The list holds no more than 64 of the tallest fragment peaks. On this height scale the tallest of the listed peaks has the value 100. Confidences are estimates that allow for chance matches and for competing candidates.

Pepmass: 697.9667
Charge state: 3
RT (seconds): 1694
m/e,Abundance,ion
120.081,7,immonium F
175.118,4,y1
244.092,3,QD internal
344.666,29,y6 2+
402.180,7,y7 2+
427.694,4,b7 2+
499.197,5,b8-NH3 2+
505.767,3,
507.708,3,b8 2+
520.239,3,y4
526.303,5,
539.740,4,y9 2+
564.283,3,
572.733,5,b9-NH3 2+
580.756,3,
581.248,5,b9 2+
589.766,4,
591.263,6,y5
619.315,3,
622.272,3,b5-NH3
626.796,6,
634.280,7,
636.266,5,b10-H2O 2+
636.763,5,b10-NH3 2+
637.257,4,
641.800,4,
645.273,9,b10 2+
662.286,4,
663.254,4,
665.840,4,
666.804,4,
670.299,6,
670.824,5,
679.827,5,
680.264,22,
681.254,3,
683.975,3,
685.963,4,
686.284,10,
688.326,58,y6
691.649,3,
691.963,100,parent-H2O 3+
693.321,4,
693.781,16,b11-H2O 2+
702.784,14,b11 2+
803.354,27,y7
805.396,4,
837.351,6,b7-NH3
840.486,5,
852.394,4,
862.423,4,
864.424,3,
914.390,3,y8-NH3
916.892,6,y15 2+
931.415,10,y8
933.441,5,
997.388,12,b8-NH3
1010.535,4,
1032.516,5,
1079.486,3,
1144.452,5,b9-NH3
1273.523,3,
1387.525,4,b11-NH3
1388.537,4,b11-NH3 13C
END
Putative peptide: QMELHSQC(cam)FQDPAESER
P(correct): 99%
Formula: C85H130N26O32S2 | Error: -0.2 ppm | Share of listed intensity explained: 70% | Neutral mass: 2090.878 Da | Order not shown by the fragments: Q1-M2, E3-Q7, E14-E16

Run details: Ions fragmented via HCD. No biological sample was used; the peptides were synthesised.